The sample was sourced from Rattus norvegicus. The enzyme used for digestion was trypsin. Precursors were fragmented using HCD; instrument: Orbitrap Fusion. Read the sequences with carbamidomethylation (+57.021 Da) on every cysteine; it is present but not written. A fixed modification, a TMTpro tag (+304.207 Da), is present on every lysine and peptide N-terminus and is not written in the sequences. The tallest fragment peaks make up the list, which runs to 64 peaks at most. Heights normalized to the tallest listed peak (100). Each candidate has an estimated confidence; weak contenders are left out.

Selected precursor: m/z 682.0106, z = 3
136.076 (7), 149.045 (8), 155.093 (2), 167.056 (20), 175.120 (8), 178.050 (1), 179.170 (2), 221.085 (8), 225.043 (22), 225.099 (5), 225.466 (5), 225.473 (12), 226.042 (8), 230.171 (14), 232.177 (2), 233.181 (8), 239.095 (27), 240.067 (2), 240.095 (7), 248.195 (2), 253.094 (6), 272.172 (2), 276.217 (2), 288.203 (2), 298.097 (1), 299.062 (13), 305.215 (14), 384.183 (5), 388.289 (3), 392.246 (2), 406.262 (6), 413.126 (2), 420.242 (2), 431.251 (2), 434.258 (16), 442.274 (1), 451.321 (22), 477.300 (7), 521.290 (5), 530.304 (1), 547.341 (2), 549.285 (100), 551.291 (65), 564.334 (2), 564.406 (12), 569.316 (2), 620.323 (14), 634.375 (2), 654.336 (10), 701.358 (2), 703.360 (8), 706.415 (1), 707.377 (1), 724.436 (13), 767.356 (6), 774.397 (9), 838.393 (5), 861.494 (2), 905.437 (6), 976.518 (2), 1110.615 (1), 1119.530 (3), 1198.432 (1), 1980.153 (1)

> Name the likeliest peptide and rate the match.
EDAM[Oxidation]AMVDHCLK, probability 99%

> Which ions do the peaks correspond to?
y1 (451.321); y2 (564.406); y3 (724.436); y4 (861.494); y4^2+ (431.251); y5 (976.518); b1 (434.258); b2 (549.285); b3 (620.323); b4 (767.356); b5 (838.393); b4-64 (703.360); b5-64 (774.397); b6-64 (905.437); b8-64 (1119.530); a1 (406.262); a2 (521.290); int(DHC) (413.126); intact tag (305.215)

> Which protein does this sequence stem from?
Matrin-3 (Matr3, P43244), residues 543 to 554.

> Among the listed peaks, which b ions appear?
b1, b2, b3, b4 and b5.

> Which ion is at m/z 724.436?
Peak at m/z 724.436, assigned y3: the last 3 residues (CLK), charge 1+.

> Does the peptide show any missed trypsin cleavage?
None present.